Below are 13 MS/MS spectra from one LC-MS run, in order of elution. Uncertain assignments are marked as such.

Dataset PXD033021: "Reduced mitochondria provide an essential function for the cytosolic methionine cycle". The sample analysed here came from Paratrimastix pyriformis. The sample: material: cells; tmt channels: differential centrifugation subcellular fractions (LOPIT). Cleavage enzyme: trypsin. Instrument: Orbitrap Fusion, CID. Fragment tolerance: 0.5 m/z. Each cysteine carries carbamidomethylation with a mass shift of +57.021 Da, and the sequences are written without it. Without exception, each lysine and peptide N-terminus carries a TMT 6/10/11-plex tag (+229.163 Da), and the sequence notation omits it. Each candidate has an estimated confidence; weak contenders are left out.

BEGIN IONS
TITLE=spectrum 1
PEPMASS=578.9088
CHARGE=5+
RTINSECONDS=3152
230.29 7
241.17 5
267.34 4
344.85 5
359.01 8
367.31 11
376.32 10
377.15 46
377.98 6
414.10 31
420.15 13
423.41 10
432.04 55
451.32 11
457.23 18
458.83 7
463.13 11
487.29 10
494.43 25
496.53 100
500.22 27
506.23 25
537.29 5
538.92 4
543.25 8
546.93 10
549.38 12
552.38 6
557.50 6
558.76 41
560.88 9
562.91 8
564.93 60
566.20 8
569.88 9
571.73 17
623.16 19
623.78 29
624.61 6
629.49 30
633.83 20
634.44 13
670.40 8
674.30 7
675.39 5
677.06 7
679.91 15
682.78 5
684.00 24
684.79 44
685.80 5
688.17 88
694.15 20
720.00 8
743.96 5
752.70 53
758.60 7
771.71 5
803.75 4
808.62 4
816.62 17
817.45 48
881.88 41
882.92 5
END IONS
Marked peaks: y2²⁺ = 367.31, y1 = 376.32, b3²⁺ = 423.41, y3²⁺ = 432.04, b4²⁺ = 458.83, b5²⁺ = 494.43, y4²⁺ = 496.53, y8³⁺ = 506.23, b6²⁺ = 558.76, y5²⁺ = 564.93, y6²⁺ = 629.49, b12³⁺ = 633.83, b8²⁺ = 688.17, y7²⁺ = 694.15, b9²⁺ = 752.70, y8²⁺ = 758.60, b11²⁺ = 881.88
Possible peptides:
1. KEEAAEEEEEEHEEKK selected as M+1 - very strong, 99%
Share of listed intensity explained: 51%
Organism: Paratrimastix pyriformis

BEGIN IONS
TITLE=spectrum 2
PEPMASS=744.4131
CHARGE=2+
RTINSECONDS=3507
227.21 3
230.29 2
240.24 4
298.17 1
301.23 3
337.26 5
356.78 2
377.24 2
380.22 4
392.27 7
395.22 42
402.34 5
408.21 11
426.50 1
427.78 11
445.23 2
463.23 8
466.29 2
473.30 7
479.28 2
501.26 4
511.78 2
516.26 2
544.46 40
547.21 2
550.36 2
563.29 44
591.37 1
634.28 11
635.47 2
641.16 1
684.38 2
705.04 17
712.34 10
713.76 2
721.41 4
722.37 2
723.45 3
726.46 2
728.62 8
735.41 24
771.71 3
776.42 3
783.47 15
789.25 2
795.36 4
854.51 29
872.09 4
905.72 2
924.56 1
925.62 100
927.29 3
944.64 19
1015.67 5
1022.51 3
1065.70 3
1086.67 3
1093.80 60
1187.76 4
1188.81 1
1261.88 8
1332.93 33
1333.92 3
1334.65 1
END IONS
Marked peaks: y2 = 227.21, y3 = 298.17, b1 = 301.23, y4-H2O = 377.24, y4 = 395.22, b2 = 402.34, y5 = 466.29, b3 = 473.30, b4 = 544.46, y6 = 563.29, y7 = 634.28, y7 iso1 = 635.47, b6 = 712.34, prec-H2O²⁺ = 735.41, y9 = 776.42, b7 = 783.47, b8 = 854.51, b9 = 925.62, y11 = 944.64, y12 = 1015.67, b10 = 1022.51, a11 = 1065.70, y13 = 1086.67, b11 = 1093.80, y14 = 1187.76, y14 iso1 = 1188.81, b13 = 1261.88, b14 = 1332.93, b14 iso1 = 1333.92
Possible peptides:
1. ATAAPAAAAPAPAAH - very strong, 99%
Share of listed intensity explained: 78%

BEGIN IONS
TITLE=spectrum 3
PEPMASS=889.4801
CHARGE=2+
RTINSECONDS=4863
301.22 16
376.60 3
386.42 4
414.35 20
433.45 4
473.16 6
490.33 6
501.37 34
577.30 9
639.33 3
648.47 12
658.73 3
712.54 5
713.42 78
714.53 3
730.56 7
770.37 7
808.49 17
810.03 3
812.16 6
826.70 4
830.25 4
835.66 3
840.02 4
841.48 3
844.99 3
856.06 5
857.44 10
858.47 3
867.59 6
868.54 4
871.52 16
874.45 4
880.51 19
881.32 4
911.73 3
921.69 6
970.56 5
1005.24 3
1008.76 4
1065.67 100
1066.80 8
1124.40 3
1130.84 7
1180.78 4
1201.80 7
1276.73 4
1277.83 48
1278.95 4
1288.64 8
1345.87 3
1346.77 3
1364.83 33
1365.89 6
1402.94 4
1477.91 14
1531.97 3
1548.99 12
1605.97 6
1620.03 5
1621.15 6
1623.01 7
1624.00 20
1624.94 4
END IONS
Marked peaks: b1 = 301.22, a2 = 386.42, b2 = 414.35, y2 = 433.45, y3 = 490.33, b3 = 501.37, y4 = 577.30, y5 = 648.47, b5 = 713.42, b5 iso1 = 714.53, b6 = 770.37, y6 = 808.49, b7 = 857.44, b7 iso1 = 858.47, prec-H2O²⁺ = 880.51, y7 = 921.69, b8 = 970.56, y8 = 1008.76, y9 = 1065.67, y9 iso1 = 1066.80, b9 = 1130.84, y10 = 1180.78, b10 = 1201.80, y11 = 1277.83, y11 iso1 = 1278.95, b11 = 1288.64, b12 = 1345.87, y12-H2O = 1346.77, y12 = 1364.83, y12 iso1 = 1365.89, b13 = 1402.94, y13 = 1477.91
Possible peptides:
1. AISPDGSLCASGGK - very strong, 99%
Share of listed intensity explained: 75%
Organism: Paratrimastix pyriformis

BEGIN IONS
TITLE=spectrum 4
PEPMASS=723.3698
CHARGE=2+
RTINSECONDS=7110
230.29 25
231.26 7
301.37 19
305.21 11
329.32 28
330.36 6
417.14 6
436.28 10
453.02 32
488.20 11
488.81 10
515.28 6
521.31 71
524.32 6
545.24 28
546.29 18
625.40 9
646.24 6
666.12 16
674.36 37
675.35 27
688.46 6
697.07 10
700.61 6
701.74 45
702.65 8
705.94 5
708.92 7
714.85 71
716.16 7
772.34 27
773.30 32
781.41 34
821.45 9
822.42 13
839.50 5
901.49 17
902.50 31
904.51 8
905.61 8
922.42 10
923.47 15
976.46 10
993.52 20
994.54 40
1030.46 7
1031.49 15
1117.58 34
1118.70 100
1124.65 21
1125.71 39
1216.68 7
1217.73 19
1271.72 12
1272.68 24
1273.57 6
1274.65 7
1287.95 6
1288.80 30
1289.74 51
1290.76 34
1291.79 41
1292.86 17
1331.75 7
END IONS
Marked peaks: a1 = 301.37, y2-NH3 = 305.21, b1 = 329.32, y3-NH3 = 436.28, y3 = 453.02, y4 = 524.32, b3 = 545.24, y5 = 625.40, a4 = 646.24, b4 = 674.36, prec-H2O²⁺ = 714.85, y6 = 772.34, b5 = 821.45, y7 = 901.49, b6-H2O = 904.51, b6-NH3 = 905.61, b6 = 922.42, b7-NH3 = 976.46, b7 = 993.52, y8 = 1030.46, y9 = 1117.58, b8 = 1124.65, b9 = 1271.72
Possible peptides:
1. VSEQ(+0.98)FTAMFR - very strong, 99%
Share of listed intensity explained: 33%

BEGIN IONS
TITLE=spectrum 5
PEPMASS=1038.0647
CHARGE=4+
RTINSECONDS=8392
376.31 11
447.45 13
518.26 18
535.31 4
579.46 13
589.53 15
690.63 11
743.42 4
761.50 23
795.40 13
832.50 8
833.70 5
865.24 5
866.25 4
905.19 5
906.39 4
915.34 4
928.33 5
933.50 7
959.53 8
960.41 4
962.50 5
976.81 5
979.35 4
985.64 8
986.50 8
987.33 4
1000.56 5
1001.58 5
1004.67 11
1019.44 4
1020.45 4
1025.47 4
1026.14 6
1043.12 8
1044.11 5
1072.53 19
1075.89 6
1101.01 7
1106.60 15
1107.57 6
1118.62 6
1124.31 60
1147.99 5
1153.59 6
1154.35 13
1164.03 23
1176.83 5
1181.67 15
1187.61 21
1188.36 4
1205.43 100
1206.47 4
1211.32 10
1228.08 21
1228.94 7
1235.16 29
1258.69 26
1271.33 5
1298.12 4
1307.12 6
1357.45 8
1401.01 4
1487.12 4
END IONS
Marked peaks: y1 = 376.31, y2 = 447.45, y3 = 518.26, b3 = 535.31, b7²⁺ = 579.46, y4 = 589.53, y5 = 690.63, y6-H2O = 743.42, y6 = 761.50, y7 = 832.50, y8 = 933.50, y9-H2O = 986.50, y9-H2O iso1 = 987.33, b15²⁺ = 1000.56, y9 = 1004.67, b19²⁺ = 1164.03, y11 = 1176.83, y35³⁺ = 1205.43, b21²⁺ = 1228.08, b22²⁺ = 1271.33, b24²⁺ = 1357.45, b25²⁺ = 1401.01
Possible peptides:
1. FSAPAPKPTVDDSDIAAALGASATSTATAATAATAAAK selected as M+1 - very strong, 99%
Share of listed intensity explained: 45%
Organism: Paratrimastix pyriformis

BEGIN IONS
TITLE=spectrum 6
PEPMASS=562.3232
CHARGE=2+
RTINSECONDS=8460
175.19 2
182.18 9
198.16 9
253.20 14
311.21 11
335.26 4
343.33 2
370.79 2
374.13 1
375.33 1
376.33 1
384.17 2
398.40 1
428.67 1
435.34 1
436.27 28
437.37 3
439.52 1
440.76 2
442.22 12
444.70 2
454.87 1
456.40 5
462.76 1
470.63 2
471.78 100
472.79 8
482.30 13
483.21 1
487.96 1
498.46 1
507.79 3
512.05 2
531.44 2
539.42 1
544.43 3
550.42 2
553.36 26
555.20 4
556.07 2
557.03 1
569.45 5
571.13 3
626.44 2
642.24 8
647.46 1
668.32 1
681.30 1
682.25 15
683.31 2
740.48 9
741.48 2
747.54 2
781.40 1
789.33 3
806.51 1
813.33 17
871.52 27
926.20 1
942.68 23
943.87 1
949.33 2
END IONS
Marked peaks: y1 = 182.18, y2 = 253.20, b2 = 456.40, prec-H2O²⁺ = 553.36, y6 = 555.20, y6 iso1 = 556.07, b3 = 569.45, b6 = 740.48, b6 iso1 = 741.48, b7 = 871.52, b8 = 942.68, b8 iso1 = 943.87
Possible peptides:
1. LLIGGGMAY - very strong, 99%
Share of listed intensity explained: 30%
Organism: Paratrimastix pyriformis

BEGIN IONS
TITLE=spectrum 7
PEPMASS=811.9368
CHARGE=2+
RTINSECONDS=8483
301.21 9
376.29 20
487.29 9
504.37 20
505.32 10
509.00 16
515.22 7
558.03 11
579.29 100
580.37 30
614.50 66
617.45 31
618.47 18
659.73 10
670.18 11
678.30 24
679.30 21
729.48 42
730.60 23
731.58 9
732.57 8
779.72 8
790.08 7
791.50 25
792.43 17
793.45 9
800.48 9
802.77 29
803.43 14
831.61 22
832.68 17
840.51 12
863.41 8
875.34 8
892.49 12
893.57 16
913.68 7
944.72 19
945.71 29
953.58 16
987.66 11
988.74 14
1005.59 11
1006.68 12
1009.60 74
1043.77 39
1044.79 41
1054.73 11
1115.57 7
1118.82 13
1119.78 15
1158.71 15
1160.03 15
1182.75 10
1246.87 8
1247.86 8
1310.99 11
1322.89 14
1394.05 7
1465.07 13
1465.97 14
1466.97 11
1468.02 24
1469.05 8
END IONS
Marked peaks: b1 = 301.21, a3 = 487.29, b3 = 515.22, b4 = 614.50, y5 = 670.18, b6 = 840.51, b7 = 953.58, y8 = 1009.60, b8 = 1054.73, b9 = 1182.75, b10 = 1310.99, y11 = 1322.89
Possible peptides:
1. ALTVPELTQQM(+15.99)F - very strong, 99%
Share of listed intensity explained: 21%

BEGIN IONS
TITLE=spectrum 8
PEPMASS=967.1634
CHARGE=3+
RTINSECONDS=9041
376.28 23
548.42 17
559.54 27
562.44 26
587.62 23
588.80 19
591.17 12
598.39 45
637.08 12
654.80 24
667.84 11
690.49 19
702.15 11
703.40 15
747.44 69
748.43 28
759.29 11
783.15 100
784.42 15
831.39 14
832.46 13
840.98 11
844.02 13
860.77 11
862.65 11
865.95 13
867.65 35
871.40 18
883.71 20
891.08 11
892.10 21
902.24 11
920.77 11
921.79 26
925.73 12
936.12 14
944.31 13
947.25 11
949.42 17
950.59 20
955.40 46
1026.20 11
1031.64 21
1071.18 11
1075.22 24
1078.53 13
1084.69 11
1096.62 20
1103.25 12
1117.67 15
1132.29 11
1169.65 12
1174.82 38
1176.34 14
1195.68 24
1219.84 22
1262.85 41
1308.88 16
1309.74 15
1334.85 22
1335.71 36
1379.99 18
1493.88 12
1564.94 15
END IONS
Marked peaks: y1 = 376.28, y7²⁺ = 559.54, y2 = 562.44, b9²⁺ = 598.39, y3 = 690.49, y10²⁺ = 703.40, y4 = 747.44, y4 iso1 = 748.43, b13²⁺ = 783.15, y5 = 860.77, b5 = 883.71, y14²⁺ = 902.24, b8-H2O = 1078.53, b8 = 1096.62, y7 = 1117.67, y8 = 1174.82, b9 = 1195.68, b10 = 1308.88, b10 iso1 = 1309.74, y9 = 1334.85, b11 = 1379.99, b12 = 1493.88, b13 = 1564.94
Possible peptides:
1. EFTEFGGVVLANACGPCIGQWK selected as M+1 - very strong, 99%
Share of listed intensity explained: 46%

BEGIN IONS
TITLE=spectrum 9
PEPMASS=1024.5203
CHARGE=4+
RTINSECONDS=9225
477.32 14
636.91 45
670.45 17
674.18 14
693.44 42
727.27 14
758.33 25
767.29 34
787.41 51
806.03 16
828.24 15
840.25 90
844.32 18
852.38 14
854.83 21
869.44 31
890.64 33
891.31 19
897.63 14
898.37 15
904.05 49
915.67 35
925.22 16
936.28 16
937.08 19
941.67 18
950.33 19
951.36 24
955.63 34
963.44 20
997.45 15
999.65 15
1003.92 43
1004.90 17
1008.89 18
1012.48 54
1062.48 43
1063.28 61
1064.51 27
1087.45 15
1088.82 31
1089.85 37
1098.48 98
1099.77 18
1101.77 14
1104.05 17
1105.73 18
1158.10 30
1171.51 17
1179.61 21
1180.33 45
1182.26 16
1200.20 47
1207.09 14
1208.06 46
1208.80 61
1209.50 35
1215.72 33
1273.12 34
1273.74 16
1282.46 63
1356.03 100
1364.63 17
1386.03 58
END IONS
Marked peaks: y2 = 477.32, y11²⁺ = 727.27, b5 = 787.41, y20³⁺ = 806.03, y13²⁺ = 840.25, b7-H2O = 897.63, y22³⁺ = 904.05, b7 = 915.67, y17²⁺ = 1062.48, b9 = 1087.45, y18²⁺ = 1098.48, b20²⁺ = 1158.10, y19²⁺ or y31³⁺ = 1179.61, y9 or b21²⁺ = 1208.80, b10 = 1215.72
Possible peptides:
1. AEEDIGAGDQGIM(+15.99)FGYATNETPELMPLSHLLATK selected as M+1 - very strong, 98%
Share of listed intensity explained: 30%
Organism: Paratrimastix pyriformis

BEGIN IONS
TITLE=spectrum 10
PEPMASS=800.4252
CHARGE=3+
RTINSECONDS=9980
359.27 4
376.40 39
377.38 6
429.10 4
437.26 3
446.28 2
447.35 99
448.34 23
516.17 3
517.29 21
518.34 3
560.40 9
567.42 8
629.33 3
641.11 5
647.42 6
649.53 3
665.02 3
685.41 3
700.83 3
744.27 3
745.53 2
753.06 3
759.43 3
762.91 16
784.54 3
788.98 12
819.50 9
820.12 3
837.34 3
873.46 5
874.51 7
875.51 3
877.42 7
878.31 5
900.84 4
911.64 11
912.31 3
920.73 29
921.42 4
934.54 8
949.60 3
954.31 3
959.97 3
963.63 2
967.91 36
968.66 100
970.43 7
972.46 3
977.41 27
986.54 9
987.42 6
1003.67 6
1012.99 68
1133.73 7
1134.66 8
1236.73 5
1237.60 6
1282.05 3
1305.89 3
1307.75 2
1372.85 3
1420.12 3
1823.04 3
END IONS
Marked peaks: y1 = 376.40, y1 iso1 = 377.38, b2 = 446.28, y2 = 447.35, y2 iso1 = 448.34, b3 = 517.29, b3 iso1 = 518.34, y3 = 560.40, b8²⁺ = 567.42, b9²⁺ = 641.11, y4 = 647.42, y5-NH3 = 745.53, b11²⁺ = 762.91, b12²⁺ = 819.50, b6 = 873.46, b14-H2O²⁺ = 911.64, b14²⁺ = 920.73, b15-H2O²⁺ = 967.91, y15²⁺ or b15²⁺ = 977.41, b7 = 986.54, b7 iso1 = 987.42, b16-H2O²⁺ = 1003.67, b16²⁺ = 1012.99, b8 = 1133.73
Possible peptides:
1. Q(+0.98)SAPCVLFFDELDSIAK - very strong, 98%
Share of listed intensity explained: 64%
Organism: Paratrimastix pyriformis

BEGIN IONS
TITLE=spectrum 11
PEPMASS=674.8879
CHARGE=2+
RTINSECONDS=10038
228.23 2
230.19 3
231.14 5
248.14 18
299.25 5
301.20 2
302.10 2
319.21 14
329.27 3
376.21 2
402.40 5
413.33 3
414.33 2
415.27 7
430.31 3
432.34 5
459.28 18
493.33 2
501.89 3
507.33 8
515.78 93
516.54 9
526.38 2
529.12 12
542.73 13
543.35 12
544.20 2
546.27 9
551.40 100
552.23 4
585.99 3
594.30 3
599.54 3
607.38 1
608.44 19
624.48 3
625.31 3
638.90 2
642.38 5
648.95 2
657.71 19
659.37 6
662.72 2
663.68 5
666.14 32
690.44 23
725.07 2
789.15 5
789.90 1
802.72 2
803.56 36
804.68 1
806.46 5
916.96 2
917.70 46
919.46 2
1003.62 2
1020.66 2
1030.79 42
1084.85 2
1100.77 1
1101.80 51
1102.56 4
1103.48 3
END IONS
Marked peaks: y2-H2O = 230.19, y2-NH3 = 231.14, y2 = 248.14, y3-NH3 = 302.10, y3 = 319.21, b1 = 329.27, a2 = 402.40, b2-NH3 = 413.33, y4-NH3 = 415.27, b2 = 430.31, y4 = 432.34, b3 = 543.35, b3 iso1 = 544.20, y5 = 546.27, y6-NH3 = 642.38, y6 = 659.37, prec-H2O²⁺ = 666.14, b4 = 690.44, b5 = 803.56, b5 iso1 = 804.68, y7 = 806.46, b6 = 917.70, y8 = 919.46, y9 = 1020.66, b7 = 1030.79, b8 = 1101.80
Possible peptides:
1. VTLFLNLAND - very strong, 99%
Share of listed intensity explained: 49%
Organism: Paratrimastix pyriformis

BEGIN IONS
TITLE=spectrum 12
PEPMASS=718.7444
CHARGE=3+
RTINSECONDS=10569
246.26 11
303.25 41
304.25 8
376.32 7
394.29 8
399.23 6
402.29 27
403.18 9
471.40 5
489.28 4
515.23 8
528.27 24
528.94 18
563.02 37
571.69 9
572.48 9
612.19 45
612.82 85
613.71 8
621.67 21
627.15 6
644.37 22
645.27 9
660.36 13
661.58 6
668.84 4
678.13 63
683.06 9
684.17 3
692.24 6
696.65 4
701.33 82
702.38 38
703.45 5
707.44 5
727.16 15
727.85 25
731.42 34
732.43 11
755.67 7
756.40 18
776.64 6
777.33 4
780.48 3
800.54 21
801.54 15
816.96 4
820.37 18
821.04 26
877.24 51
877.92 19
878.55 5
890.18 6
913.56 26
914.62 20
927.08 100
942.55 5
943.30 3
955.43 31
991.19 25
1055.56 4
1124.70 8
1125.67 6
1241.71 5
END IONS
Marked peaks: y2 = 246.26, y3 = 303.25, y4 = 402.29, y4 iso1 = 403.18, y5 = 515.23, b9-H2O²⁺ = 563.02, b9²⁺ = 571.69, b10²⁺ = 621.67, y6 = 644.37, y6 iso1 = 645.27, b4 = 660.36, b11²⁺ = 678.13, y7 = 701.33, y7 iso1 = 702.38, b12²⁺ = 727.85, b5 = 731.42, b5 iso1 = 732.43, b13²⁺ = 756.40, y8 = 800.54, b14²⁺ = 820.37, b15²⁺ = 877.24, y9 = 913.56, b7 = 942.55, b17²⁺ = 955.43, b8 = 1055.56, b9-H2O = 1124.70, b9-H2O iso1 = 1125.67, b10 = 1241.71
Possible peptides:
1. MQ(+0.98)AVAPNLSVLVGELVGAR - moderate, 80%

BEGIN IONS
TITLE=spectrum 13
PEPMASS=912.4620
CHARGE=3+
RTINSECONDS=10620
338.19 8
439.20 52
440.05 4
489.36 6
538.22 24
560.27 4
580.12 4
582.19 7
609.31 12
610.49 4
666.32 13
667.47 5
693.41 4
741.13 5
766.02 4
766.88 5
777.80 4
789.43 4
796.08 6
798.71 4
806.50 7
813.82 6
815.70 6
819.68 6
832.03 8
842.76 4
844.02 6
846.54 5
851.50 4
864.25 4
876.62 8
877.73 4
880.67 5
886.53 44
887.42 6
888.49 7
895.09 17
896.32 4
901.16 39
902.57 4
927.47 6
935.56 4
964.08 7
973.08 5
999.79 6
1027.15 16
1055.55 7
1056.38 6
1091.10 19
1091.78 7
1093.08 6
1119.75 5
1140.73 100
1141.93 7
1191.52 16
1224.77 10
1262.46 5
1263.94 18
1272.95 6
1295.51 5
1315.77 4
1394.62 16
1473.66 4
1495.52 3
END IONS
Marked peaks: y2 = 338.19, y3 = 439.20, y3 iso1 = 440.05, y4 = 538.22, y5 = 609.31, y5 iso1 = 610.49, y6 = 666.32, y6 iso1 = 667.47, b5 = 789.43, b6 = 902.57, y8 = 927.47, y14 = 1473.66
Possible peptides:
1. M(+15.99)DLLAIPDFSAGAMENFGAVTYR selected as M+1 - moderate, 70%
2. MDLLAIPDFSAGAM(+15.99)ENFGAVTYR selected as M+1 - very weak, 10%
Same sequence; the site is what is uncertain.